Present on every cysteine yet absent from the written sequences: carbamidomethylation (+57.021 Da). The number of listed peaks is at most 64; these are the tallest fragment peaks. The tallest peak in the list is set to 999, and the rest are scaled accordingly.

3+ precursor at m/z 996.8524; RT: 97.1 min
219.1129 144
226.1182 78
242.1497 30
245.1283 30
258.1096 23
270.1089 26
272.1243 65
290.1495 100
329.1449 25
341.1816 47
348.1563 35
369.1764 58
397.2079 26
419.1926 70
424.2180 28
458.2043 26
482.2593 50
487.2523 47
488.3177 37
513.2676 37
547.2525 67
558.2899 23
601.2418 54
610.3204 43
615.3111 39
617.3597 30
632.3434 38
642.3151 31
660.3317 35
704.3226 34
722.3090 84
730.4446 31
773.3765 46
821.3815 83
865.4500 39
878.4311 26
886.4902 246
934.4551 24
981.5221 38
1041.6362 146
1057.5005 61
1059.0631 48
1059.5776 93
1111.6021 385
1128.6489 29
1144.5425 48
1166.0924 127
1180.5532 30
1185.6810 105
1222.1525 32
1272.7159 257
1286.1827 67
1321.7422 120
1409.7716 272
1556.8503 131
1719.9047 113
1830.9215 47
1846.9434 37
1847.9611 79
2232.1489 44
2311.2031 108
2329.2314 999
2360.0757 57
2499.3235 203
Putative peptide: AFAEAGLPDGVIQYFHSGSPTIIETIVR (confident, 99%)
Modified residues: none | Chemical formula: C137H210N34O41 | Mass error: -1.3 ppm | Explained intensity: 62% | Bonds covered: 19 of 27 | Residues the ladder does not order: A1-F2, G10-I12, P20-I22, T25-R28
Labelled peaks:
219.1129 144 b2
226.1182 78 ?
242.1497 30 int(IQ)
245.1283 30 ?
258.1096 23 int(EAG)
270.1089 26 int(PDG)
272.1243 65 int(AEA)
290.1495 100 b3
329.1449 25 int(AEAG)
341.1816 47 ?
348.1563 35 int(FAE)
369.1764 58 int(PDGV)
397.2079 26 ?
419.1926 70 b4
424.2180 28 ?
458.2043 26 ?
482.2593 50 int(PDGVI)
487.2523 47 ?
488.3177 37 y4
513.2676 37 ?
547.2525 67 b6
558.2899 23 ?
601.2418 54 ?
610.3204 43 int(PDGVIQ)
615.3111 39 ?
617.3597 30 y5
632.3434 38 a7
642.3151 31 ?
660.3317 35 b7
704.3226 34 ?
722.3090 84 ?
730.4446 31 y6
773.3765 46 ?
821.3815 83 ?
865.4500 39 ?
878.4311 26 ?
886.4902 246 ?
934.4551 24 ?
981.5221 38 ?
1041.6362 146 y9
1057.5005 61 ?
1059.0631 48 y19^2
1059.5776 93 ?
1111.6021 385 ?
1128.6489 29 y10
1144.5425 48 ?
1166.0924 127 ?
1180.5532 30 ?
1185.6810 105 y11
1222.1525 32 ?
1272.7159 257 y12
1286.1827 67 ?
1321.7422 120 ?
1409.7716 272 y13
1556.8503 131 y14
1719.9047 113 y15
1830.9215 47 y16-NH3
1846.9434 37 ?
1847.9611 79 y16
2232.1489 44 y20
2311.2031 108 y21-H2O
2329.2314 999 y21
2360.0757 57 ?
2499.3235 203 y23

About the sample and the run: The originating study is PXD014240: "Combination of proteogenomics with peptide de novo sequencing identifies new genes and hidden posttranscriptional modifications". The sample was prepared from Sordaria macrospora. Conditions of this sample: strain: R19027 (wild type); genotype: wild type; genome: PRJNA391581; material: mycelium; time: 7 days; medium: BMM liquid medium; method: trypsin digestion, pH 8. Peptides were produced with trypsin as the protease.